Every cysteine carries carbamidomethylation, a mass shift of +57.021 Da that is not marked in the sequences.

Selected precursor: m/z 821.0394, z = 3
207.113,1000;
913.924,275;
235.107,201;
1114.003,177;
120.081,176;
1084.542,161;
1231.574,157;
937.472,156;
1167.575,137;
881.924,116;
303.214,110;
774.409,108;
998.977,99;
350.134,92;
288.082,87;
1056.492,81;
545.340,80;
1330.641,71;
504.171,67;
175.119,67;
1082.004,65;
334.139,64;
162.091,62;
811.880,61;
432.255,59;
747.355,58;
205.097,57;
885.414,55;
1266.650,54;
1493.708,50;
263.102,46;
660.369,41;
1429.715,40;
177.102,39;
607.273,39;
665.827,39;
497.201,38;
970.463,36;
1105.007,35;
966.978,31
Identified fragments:
* 175.119 = y1 +R
* 303.214 = y2 +K
* 432.255 = y3 +E
* 545.340 = y4 +I
* 660.369 = y5 +D
* 774.409 = y6 +N
* 937.472 = y7 +Y
* 1084.542 = y8 +F
* 1231.574 = y9 +M(+15.99)
* 1330.641 = y10 +V
* 665.827 = y10^2+
* 1493.708 = y11 +Y
* 747.355 = y11^2+
* 811.880 = y12^2+ +E
* 885.414 = y13^2+ +F
* 913.924 = y14^2+ +G
* 970.463 = y15^2+ +L
* 998.977 = y16^2+ +G
* 1056.492 = y17^2+ +D
* 1114.003 = y18^2+ +D
* 235.107 = b2 +SF
* 350.134 = b3 +D
* 1167.575 = y9-CH4SO
* 1266.650 = y10-CH4SO
* 1429.715 = y11-CH4SO
* 881.924 = y14-CH4SO^2+
* 966.978 = y16-CH4SO^2+
* 1082.004 = y18-CH4SO^2+
* 1105.007 = y18-H2O^2+
* 504.171 = b5-H2O
* 207.113 = a2
* 177.102 = internal GF-CO
* 205.097 = internal GF
* 263.102 = internal FD
* 288.082 = internal DDG
* 334.139 = internal GFE
* 497.201 = internal GFEY
* 120.081 = F immonium
Sequences that fit:
1. SFDDGLGFEYVM(+15.99)FYNDIEKR (confidence 99%)
Modified residues: oxidation on M12 | Chemical formula: C112H157N25O36S | Calculated monoisotopic mass: 2460.0944 Da | Error: +0.8 ppm | Intensity explained: 98% | Taxon: Homo sapiens | Observed mass: 2460.096 Da

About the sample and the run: Species sampled: Homo sapiens. Enzyme: trypsin. Peptide fragmentation: HCD.